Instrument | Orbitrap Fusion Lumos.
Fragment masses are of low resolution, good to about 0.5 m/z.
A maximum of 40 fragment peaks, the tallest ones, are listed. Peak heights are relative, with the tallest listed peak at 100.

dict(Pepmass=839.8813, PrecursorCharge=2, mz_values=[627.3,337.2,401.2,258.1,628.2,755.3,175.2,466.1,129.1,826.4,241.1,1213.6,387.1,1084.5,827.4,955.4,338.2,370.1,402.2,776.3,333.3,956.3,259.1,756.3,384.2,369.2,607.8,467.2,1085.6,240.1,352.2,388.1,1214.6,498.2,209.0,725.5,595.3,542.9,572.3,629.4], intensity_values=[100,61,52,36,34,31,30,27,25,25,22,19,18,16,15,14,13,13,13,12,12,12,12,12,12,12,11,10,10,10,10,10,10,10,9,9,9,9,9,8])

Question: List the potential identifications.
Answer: [Ammonia-loss]-QPQEEEEAKPEPER, 0.99

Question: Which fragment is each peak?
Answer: 175.2 [y1]; 209.0 [b2]; 337.2 [b3]; 384.2 [y3-NH3]; 401.2 [y3]; 402.2 [y3 13C]; 466.1 [b4]; 467.2 [b4 13C]; 542.9 [y9 2+]; 595.3 [b5]; 607.8 [y10 2+]; 627.3 [y5]; 628.2 [y5 13C]; 755.3 [y6]; 756.3 [y6 13C]; 826.4 [y7]; 827.4 [y7 13C]; 955.4 [y8]; 1084.5 [y9]; 1085.6 [y9 13C]; 1213.6 [y10]; 1214.6 [y10 13C]

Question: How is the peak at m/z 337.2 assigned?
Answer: Ion: b3. m/z: 337.2. Corresponds to the first 3 residues (QPQ), charge 1+.

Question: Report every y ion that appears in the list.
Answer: y1, y3, y5, y6, y7, y8, y9 and y10.